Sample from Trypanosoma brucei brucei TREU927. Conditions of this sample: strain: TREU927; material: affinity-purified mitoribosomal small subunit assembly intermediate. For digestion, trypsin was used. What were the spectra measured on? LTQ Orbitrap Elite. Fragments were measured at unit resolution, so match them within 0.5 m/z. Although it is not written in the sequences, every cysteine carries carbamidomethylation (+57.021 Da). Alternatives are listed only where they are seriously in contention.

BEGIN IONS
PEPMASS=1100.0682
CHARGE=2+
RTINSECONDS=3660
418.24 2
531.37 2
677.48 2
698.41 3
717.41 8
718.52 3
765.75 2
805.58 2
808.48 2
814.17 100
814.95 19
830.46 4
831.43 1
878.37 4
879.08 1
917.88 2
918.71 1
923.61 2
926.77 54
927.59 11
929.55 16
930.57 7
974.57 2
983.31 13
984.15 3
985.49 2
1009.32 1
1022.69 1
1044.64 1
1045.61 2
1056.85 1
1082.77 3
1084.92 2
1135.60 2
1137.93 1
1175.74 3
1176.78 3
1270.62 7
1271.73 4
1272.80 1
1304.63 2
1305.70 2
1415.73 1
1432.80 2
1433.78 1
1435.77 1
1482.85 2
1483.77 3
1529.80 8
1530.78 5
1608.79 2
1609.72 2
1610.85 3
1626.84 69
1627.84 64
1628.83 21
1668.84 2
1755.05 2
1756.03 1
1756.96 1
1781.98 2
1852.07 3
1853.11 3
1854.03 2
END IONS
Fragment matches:
| m/z | ion |
|---|---|
| 418.24 | y3 +NER |
| 531.37 | y4 +L |
| 717.41 | y5 +W |
| 830.46 | y6 +I |
| 929.55 | y7 +V |
| 1175.74 | y9 +MD |
| 1529.80 | y12 +PQE |
| 1626.84 | y13 +P |
| 814.17 | y13++ |
| 1852.07 | y15 +PK |
| 926.77 | y15++ |
| 983.31 | y16++ +L |
| 1270.62 | b11 |
| 1482.85 | b13 +VI |
| 1668.84 | b14 +W |
| 1781.98 | b15 +L |
| 1609.72 | y13-NH3 |
| 718.52 | y5 13C |
| 831.43 | y6 13C |
| 930.57 | y7 13C |
| 1271.73 | b11 13C |
| 1530.78 | y12 13C |
| 1610.85 | y13-NH3 13C |
| 1627.84 | y13 13C |
| 1853.11 | y15 13C |
Possible identities:
1. SFLPKPPQEMDVIWLNER (prob. 99%)
Modified residues: none; Molecular formula: C101H155N25O28S; Share of listed intensity explained: 77%; Bond coverage: 10 of 17; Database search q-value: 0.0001; Protein: 39S ribosomal protein L28, mitochondrial (Tb06.4F7.280, Q586A2); Protein positions: 64-81; Residues whose order the peaks leave open: S1-F2, P4-K5, P7-E9, M10-D11, N16-R18